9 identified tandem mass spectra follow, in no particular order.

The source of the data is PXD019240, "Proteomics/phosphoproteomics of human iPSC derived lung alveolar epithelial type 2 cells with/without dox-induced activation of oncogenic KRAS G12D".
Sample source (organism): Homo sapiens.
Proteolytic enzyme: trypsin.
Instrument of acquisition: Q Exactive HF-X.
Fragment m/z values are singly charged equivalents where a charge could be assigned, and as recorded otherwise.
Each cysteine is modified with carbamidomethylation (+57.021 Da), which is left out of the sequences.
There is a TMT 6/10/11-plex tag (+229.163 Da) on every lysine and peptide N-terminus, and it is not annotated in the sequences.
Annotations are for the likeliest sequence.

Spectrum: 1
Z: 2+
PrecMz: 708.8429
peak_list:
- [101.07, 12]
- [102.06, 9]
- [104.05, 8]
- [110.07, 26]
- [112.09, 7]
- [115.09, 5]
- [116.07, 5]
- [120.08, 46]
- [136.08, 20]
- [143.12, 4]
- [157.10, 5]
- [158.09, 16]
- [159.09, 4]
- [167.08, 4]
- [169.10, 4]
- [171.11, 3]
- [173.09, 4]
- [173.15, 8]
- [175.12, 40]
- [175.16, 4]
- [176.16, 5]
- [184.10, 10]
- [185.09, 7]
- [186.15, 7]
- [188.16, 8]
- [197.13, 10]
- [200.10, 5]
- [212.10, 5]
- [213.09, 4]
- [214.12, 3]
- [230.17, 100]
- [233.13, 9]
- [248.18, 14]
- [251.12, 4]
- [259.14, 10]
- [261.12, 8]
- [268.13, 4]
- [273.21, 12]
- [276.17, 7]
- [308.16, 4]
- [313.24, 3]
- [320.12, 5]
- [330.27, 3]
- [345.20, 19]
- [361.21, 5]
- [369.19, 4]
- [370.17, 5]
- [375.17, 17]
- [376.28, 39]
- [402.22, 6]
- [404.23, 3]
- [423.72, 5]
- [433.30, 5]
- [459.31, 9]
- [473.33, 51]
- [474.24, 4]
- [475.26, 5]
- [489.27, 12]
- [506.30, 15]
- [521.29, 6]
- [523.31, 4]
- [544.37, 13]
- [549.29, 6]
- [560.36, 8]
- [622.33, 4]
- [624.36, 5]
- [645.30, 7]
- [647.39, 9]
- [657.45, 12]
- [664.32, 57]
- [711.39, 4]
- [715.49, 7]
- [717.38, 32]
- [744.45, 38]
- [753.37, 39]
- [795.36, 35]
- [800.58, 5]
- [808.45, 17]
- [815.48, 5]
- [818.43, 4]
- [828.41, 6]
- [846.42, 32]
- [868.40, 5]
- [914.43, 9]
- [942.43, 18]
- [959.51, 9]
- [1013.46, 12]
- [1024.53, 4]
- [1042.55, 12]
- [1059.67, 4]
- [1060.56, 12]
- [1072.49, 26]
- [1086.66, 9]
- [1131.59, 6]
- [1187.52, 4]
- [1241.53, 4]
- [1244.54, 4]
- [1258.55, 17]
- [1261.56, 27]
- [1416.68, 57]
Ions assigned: 175.12 y1, 276.17 y2, 404.23 y3, 475.26 y4, 622.33 y5, 753.37 y6, 868.40 y7, 1072.49 y9, 345.20 b1, 402.22 b2, 549.29 b3, 664.32 b4, 795.36 b5, 942.43 b6, 1013.46 b7, 158.09 y1-NH3, 259.14 y2-NH3, 521.29 a3, 914.43 a6, 1416.68 parent, 320.12 int GFD, 101.07 Imm-Q, 104.05 Imm-M, 112.09 Imm-R-NH3, 120.08 Imm-F, 230.17 tag ion
Putative peptide: DGFDMFAQTR, high, 99%
Molecular formula: C59[13C]4H94N15[15N]O19S | Residues the ladder does not order: none

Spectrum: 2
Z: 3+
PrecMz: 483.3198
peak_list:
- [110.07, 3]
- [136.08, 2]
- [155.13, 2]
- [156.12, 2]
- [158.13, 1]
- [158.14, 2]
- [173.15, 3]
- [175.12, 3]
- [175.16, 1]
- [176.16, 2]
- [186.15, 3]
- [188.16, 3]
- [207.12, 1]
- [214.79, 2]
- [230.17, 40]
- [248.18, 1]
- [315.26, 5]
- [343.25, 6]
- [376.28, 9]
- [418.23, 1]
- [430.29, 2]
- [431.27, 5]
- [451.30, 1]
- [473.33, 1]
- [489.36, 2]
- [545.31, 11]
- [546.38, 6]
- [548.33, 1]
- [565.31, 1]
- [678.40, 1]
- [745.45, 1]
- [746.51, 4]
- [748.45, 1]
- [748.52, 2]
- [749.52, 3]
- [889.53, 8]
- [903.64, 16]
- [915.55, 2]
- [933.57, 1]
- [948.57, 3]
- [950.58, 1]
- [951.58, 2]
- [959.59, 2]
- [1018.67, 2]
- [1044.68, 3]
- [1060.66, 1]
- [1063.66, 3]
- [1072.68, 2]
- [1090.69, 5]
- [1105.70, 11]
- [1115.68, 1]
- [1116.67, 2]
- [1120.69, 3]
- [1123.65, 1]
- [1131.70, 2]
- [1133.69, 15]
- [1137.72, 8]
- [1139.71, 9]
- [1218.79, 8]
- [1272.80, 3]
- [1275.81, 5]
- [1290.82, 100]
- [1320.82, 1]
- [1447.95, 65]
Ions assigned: 376.28 y1, 489.36 y2, 546.38 y3, 903.64 y4, 1018.67 y5, 1105.70 y6, 343.25 b1, 430.29 b2, 545.31 b3, 959.59 b5, 1072.68 b6, 315.26 a1, 1044.68 a6, 1447.95 parent, 230.17 tag ion
Putative peptide: LSDKGLK, high, 99%
Molecular formula: C57[13C]12H121N12[15N]3O17 | Residues the ladder does not order: none

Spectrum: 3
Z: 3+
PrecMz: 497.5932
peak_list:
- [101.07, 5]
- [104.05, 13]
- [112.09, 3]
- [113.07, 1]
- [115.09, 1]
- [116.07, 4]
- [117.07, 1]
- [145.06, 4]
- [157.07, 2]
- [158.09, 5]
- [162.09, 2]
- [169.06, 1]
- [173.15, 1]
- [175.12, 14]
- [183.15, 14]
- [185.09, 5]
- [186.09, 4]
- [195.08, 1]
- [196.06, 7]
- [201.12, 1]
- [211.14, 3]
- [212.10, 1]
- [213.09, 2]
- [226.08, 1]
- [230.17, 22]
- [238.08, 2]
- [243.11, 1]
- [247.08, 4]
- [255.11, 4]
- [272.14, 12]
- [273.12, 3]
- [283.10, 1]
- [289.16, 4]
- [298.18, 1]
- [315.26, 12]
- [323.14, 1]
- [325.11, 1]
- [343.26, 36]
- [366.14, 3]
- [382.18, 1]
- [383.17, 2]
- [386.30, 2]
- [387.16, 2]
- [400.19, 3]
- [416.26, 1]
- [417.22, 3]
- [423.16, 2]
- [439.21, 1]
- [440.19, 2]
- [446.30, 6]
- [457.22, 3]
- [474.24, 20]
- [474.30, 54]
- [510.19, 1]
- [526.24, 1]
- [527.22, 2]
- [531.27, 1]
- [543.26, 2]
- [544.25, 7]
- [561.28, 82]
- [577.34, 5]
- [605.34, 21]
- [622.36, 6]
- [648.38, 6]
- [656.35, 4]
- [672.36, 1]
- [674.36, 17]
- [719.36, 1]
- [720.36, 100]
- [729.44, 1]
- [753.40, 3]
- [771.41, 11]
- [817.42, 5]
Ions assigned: 175.12 y1, 289.16 y2, 417.22 y3, 474.24 y4, 561.28 y5, 674.36 y6, 771.41 y7, 343.26 b1, 474.30 b2, 605.34 b3, 720.36 b4, 817.42 b5, 158.09 y1-NH3, 272.14 y2-NH3, 400.19 y3-NH3, 457.22 y4-NH3, 543.26 y5-H2O, 544.25 y5-NH3, 656.35 y6-H2O, 753.40 y7-H2O, 315.26 a1, 446.30 a2, 577.34 a3, 117.07 int SG-CO, 145.06 int SG, 183.15 int PL-CO, 185.09 int DP-CO, 186.09 int GQ, 201.12 int LS, 211.14 int PL, 213.09 int DP, 243.11 int QN, 247.08 int MD, 255.11 int SGQ-H2O, 273.12 int SGQ, 298.18 int PLS, 387.16 int SGQN, 101.07 Imm-Q, 104.05 Imm-M, 112.09 Imm-R-NH3, 230.17 tag ion
Putative peptide: LMMDPLSGQNR, high, 99%
Molecular formula: C59[13C]4H108N17[15N]O19S2 | Residues the ladder does not order: none

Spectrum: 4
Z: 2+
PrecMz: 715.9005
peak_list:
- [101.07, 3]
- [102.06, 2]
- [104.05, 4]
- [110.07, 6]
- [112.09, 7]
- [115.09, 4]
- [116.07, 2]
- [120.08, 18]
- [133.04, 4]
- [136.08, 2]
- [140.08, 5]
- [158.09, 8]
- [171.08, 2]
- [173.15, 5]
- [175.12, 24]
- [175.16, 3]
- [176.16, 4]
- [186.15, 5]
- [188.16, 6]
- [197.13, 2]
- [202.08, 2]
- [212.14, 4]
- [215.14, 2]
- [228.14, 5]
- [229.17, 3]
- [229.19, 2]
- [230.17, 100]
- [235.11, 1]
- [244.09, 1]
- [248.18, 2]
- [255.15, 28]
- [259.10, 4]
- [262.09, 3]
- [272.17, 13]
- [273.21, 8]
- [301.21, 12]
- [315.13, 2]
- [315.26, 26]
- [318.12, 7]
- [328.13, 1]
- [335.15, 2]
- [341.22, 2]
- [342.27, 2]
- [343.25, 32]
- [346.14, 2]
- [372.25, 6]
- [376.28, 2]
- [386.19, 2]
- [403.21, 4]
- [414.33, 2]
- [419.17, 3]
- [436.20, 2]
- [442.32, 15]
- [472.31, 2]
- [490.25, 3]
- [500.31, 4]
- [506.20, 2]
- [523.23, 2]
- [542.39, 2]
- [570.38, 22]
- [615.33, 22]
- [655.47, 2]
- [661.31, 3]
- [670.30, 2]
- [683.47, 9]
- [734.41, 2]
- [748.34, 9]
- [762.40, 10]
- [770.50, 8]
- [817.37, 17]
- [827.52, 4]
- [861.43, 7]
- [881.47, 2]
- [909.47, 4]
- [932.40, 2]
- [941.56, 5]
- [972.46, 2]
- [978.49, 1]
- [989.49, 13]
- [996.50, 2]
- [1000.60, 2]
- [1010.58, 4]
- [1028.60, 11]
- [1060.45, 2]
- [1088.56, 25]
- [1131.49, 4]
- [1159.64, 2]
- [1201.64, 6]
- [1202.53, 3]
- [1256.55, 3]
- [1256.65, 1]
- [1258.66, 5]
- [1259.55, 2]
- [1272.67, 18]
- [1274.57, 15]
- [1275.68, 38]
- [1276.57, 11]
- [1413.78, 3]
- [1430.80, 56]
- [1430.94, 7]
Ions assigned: 175.12 y1, 272.17 y2, 403.21 y3, 490.25 y4, 661.31 y6, 748.34 y7, 861.43 y8, 989.49 y9, 1088.56 y10, 343.25 b1, 442.32 b2, 570.38 b3, 683.47 b4, 770.50 b5, 827.52 b6, 941.56 b7, 1028.60 b8, 1159.64 b9, 158.09 y1-NH3, 255.15 y2-NH3, 386.19 y3-NH3, 972.46 y9-NH3, 1010.58 b8-H2O, 315.26 a1, 414.33 a2, 542.39 a3, 655.47 a4, 1000.60 a8, 1430.80 parent, 259.10 int SGN, 341.22 int VQI, 346.14 int SGNS, 101.07 Imm-Q, 104.05 Imm-M, 112.09 Imm-R-NH3, 230.17 tag ion
Putative peptide: IVQISGNSMPR, high, 99%
Molecular formula: C58[13C]4H108N17[15N]O18S | Residues the ladder does not order: none

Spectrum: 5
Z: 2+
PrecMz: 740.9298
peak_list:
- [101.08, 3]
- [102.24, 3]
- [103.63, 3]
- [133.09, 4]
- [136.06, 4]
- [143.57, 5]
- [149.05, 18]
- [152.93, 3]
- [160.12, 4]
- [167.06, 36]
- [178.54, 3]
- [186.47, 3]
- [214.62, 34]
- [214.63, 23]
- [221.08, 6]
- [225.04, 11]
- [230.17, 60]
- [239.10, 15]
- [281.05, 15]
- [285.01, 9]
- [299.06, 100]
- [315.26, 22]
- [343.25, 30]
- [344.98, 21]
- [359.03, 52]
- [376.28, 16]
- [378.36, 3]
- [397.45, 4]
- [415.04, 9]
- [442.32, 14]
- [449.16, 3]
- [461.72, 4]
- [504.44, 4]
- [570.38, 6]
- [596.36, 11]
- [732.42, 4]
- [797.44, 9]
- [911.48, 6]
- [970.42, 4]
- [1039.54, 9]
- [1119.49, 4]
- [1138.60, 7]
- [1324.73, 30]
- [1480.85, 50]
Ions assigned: 376.28 y1, 596.36 y3, 797.44 y5, 911.48 y6, 1039.54 y7, 1138.60 y8, 343.25 b1, 442.32 b2, 570.38 b3, 315.26 a1, 732.42 parent-NH3(2+), 1480.85 parent, 230.17 tag ion
Putative peptide: IVQNSNGYK, high, 99%
Molecular formula: C60[13C]8H111N15[15N]2O19 | Residues the ladder does not order: S5-N6, G7-Y8

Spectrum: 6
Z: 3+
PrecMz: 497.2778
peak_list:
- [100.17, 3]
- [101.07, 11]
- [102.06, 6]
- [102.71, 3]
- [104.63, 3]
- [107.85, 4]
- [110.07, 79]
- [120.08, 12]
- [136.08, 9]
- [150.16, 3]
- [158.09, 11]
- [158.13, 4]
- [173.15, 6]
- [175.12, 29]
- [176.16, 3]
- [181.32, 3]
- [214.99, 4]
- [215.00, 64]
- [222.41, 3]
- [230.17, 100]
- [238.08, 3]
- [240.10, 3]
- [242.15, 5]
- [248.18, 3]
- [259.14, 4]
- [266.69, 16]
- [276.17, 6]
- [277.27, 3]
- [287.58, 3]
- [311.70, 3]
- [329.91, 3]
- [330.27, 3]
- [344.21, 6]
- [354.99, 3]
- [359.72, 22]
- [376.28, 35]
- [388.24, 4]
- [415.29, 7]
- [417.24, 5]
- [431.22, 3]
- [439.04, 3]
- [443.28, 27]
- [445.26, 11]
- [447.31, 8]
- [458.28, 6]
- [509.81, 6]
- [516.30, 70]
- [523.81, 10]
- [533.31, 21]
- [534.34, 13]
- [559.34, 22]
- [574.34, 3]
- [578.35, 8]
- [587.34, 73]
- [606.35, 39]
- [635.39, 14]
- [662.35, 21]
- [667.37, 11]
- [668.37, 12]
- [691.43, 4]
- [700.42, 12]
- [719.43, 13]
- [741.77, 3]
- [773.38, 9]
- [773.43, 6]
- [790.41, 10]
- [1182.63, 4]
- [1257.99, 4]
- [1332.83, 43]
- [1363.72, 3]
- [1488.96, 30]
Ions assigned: 175.12 y1, 276.17 y2, 533.31 y5, 662.35 y6, 790.41 y7, 388.24 b2, 516.30 b4, 587.34 b5, 700.42 b6, 158.09 y1-NH3, 259.14 y2-NH3, 773.38 y7-NH3, 559.34 a5, 242.15 int GAI, 101.07 Imm-Q, 102.06 Imm-E, 230.17 tag ion
Putative peptide: GTAGAIQEGSITR, high, 98%
Molecular formula: C59[13C]4H109N18[15N]O22 | Residues the ladder does not order: G1-T2, A3-G4, G9-I11

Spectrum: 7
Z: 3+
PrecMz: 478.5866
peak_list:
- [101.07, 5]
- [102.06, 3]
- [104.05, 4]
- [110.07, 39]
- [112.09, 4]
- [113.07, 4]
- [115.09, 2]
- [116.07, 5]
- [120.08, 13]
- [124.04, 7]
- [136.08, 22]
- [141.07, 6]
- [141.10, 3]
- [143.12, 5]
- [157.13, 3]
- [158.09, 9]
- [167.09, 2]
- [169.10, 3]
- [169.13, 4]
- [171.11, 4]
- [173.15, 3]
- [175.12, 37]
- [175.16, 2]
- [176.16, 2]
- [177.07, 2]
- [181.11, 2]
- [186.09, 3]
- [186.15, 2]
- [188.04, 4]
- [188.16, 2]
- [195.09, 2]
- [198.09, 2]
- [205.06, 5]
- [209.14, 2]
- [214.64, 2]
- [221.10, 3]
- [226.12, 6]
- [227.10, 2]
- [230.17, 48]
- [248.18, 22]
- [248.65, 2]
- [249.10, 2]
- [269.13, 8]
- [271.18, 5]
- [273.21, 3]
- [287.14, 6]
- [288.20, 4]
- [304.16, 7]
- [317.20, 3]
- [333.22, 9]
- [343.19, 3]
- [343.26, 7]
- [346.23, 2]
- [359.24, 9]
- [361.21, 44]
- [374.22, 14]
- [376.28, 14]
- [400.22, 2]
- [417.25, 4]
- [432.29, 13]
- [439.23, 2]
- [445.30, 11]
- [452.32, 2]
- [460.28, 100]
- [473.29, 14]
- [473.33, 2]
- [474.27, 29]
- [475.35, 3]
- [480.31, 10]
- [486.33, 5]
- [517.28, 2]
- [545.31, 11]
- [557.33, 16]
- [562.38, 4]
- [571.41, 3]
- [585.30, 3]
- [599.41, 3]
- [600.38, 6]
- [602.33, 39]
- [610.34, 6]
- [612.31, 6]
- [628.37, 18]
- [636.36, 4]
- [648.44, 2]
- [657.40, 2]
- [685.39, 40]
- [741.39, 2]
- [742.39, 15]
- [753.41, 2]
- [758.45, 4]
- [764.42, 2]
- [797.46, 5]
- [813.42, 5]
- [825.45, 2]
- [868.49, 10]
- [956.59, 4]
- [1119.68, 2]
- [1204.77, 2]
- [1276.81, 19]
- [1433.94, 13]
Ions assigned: 175.12 y1, 304.16 y2, 417.25 y3, 474.27 y4, 545.31 y5, 602.33 y6, 361.21 b1, 460.28 b2, 557.33 b3, 628.37 b4, 685.39 b5, 158.09 y1-NH3, 287.14 y2-NH3, 400.22 y3-NH3, 585.30 y6-NH3, 742.39 y8-CH4SO, 813.42 y9-CH4SO, 825.45 b7-CH4SO, 333.22 a1, 432.29 a2, 600.38 a4, 657.40 a5, 141.10 int PA-CO, 143.12 int GL-CO, 169.10 int PA, 171.11 int GL, 177.07 int GM[Oxidation]-CO, 186.09 int GAG, 205.06 int GM[Oxidation], 226.12 int PAG, 102.06 Imm-E, 104.05 Imm-M, 112.09 Imm-R-NH3, 230.17 tag ion
Putative peptide: MVPAGM[Oxidation]GAGLER, high, 99%
Molecular formula: C57[13C]4H105N16[15N]O18S2 | Residues the ladder does not order: none

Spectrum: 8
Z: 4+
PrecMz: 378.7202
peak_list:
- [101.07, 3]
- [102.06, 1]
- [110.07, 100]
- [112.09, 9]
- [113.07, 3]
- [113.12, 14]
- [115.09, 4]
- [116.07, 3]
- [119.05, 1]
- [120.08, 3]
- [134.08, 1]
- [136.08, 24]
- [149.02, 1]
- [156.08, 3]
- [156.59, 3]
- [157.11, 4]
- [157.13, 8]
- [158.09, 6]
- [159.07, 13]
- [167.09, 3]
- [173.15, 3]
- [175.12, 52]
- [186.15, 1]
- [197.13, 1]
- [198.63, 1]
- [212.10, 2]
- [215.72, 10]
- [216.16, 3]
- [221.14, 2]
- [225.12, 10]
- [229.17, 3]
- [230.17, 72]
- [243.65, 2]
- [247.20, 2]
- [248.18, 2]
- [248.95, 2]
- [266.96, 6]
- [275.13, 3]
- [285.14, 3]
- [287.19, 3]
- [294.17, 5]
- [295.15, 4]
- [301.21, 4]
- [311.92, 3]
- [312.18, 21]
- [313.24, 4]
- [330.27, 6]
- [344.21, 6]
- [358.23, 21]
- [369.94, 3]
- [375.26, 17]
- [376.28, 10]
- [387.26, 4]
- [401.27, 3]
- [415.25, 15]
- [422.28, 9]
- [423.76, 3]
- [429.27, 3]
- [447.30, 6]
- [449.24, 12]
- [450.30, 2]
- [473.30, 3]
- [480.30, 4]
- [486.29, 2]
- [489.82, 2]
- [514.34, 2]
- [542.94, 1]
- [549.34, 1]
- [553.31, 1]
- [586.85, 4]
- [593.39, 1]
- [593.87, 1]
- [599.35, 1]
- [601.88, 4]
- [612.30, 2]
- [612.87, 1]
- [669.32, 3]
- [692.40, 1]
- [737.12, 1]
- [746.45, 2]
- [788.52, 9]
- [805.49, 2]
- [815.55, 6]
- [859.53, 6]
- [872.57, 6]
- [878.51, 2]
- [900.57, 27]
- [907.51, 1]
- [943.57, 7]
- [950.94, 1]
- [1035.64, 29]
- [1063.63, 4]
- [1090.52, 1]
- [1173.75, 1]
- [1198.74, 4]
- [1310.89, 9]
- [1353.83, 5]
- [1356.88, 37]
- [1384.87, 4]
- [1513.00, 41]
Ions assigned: 175.12 y1, 312.18 y2, 156.59 y2(2+), 449.24 y3, 225.12 y3(2+), 612.30 y4, 669.32 y5, 301.21 b1, 358.23 b2, 486.29 b3, 422.28 b4(2+), 900.57 b5, 1063.63 b6, 157.11 y1-H2O, 158.09 y1-NH3, 294.17 y2-H2O, 295.15 y2-NH3, 872.57 a5, 1035.64 a6, 101.07 Imm-Q, 110.07 Imm-H, 112.09 Imm-R-NH3, 136.08 Imm-Y, 230.17 tag ion
Putative peptide: AGQKGYHHR, high, 99%
Molecular formula: C61[13C]8H108N20[15N]2O16 | Residues the ladder does not order: none

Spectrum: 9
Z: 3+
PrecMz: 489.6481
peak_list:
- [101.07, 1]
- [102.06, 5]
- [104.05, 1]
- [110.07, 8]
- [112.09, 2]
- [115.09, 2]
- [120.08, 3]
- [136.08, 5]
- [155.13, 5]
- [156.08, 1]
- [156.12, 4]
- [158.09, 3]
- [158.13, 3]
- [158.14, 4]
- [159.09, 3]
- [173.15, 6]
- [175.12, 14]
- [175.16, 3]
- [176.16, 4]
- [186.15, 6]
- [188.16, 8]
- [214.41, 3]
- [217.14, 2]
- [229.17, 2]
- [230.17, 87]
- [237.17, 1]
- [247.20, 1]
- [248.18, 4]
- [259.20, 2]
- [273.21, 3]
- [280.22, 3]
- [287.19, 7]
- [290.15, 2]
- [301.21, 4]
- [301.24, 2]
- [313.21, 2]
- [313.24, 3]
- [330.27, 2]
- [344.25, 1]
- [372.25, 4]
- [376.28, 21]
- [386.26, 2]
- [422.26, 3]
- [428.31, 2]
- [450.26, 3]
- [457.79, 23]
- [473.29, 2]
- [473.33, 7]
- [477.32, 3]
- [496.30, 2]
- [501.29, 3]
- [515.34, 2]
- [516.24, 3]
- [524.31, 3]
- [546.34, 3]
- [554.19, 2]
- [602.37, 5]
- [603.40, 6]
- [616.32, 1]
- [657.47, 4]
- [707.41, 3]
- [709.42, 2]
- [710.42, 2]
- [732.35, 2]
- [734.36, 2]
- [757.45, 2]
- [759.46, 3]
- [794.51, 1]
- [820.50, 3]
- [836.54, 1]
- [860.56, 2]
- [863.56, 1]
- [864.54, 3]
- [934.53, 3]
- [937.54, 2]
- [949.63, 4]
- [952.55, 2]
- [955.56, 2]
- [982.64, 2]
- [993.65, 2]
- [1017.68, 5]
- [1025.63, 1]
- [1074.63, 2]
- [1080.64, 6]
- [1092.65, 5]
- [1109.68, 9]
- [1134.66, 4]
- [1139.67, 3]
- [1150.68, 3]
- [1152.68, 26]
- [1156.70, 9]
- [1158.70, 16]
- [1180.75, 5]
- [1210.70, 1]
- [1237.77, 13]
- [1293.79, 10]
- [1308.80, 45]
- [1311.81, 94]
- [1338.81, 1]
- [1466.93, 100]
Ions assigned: 376.28 y1, 603.40 y3, 1017.68 y5, 1180.75 y6, 287.19 b1, 450.26 b2, 864.54 b4, 546.34 b6(2+), 473.29 y2-NH3, 1074.63 b6-NH3, 259.20 a1, 422.26 a2, 836.54 a4, 1466.93 parent, 136.08 Imm-Y, 230.17 tag ion
Putative peptide: GYGKINK, fairly high, 85%; else anything else, very low, 15%
Molecular formula: C59[13C]12H118N13[15N]3O16 | Residues the ladder does not order: G3-K4, I5-N6